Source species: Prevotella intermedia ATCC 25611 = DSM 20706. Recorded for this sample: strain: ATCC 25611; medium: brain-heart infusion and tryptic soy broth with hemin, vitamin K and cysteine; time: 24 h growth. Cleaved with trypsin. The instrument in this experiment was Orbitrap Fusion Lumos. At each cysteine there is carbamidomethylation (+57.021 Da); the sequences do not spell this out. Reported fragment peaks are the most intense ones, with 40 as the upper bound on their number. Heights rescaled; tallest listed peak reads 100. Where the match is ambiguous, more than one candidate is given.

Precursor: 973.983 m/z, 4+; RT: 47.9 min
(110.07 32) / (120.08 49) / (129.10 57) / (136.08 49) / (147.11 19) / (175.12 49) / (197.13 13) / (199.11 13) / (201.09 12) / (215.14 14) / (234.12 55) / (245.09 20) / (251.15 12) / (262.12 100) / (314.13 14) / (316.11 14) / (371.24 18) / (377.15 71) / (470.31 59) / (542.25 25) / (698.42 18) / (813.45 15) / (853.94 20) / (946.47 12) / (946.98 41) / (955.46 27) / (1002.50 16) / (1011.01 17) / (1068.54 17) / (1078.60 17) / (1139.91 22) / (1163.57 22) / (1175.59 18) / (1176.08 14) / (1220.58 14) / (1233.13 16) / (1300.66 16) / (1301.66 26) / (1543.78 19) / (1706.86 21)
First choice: NFEVPTDLDYLHITTNNTIYGTEYHKDLDVPVR
Reliability: 60%
Alternatives: nothing close
Matched peaks: 110.07: imm. H; 120.08: imm. F; 136.08: imm. Y; 175.12: y1; 197.13: int. VP; 199.11: int. PT; 215.14: int. IT; 234.12: a2; 245.09: b2-NH3; 251.15: int. LH; 262.12: b2; 314.13: int. PTD; 371.24: y3; 470.31: y4; 542.25: int. PTDLD; 698.42: y6; 813.45: y7; 1078.60: y9